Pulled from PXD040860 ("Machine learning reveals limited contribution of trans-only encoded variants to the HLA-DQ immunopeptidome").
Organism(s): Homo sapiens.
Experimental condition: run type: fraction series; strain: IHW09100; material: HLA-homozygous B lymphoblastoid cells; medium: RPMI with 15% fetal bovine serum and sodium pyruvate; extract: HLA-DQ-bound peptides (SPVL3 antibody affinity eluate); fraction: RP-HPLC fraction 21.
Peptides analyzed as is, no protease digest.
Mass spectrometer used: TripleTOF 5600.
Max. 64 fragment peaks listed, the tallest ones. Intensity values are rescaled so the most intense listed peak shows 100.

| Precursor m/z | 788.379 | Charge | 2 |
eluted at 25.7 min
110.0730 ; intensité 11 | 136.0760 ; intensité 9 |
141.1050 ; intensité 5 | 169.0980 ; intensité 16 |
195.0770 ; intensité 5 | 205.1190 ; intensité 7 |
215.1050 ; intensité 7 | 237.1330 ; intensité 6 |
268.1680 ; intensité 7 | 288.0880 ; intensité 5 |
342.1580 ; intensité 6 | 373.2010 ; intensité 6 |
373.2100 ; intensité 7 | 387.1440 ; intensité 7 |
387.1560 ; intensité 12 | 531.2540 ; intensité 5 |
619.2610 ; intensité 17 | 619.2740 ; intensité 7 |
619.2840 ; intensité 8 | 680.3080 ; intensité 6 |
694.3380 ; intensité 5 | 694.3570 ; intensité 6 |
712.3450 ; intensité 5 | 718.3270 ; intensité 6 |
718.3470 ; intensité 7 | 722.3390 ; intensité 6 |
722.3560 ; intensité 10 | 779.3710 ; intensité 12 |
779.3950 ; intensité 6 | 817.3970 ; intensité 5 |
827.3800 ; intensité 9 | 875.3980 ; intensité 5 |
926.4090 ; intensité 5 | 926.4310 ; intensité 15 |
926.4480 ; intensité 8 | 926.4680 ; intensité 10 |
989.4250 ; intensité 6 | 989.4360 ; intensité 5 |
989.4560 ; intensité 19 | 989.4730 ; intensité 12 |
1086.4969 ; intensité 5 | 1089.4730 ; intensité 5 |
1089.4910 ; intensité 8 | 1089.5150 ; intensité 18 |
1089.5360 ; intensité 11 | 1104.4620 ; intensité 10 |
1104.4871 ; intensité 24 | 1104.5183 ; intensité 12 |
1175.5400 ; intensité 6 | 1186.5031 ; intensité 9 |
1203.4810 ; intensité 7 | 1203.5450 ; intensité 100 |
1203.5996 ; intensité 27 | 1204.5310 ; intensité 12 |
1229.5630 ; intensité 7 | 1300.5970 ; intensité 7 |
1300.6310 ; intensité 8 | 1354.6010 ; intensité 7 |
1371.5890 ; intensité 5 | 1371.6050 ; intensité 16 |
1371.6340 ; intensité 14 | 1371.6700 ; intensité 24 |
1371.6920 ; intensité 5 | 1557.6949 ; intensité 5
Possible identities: {"VDGDVVHGFYNPAVS": 0.99}
Chemical formula: C71H102N18O23 | Calculated mass: 1574.7365 Da | Cleavages seen: 9 of 14 | Source protein: Calcium-transporting ATPase type 2C member 1 (ATP2C1, P98194) | Measured neutral mass: 1574.743 Da
Fragment matches: {"b11": 1203.5450, "b9": 926.4310, "b13": 1371.6340, "b4": 387.1560, "b11 iso1": 1204.5310, "b8": 779.3710, "immonium H": 110.0730, "immonium Y": 136.0760, "b11-NH3": 1186.5031, "b10": 1089.4910, "internal PAV": 268.1680, "b2": 215.1050, "b13-NH3": 1354.6010, "b12": 1300.5970, "y2": 205.1190, "y4": 373.2100, "b7": 722.3390, "a7": 694.3570, "a11": 1175.5400, "internal HGF": 342.1580, "internal DGD": 288.0880}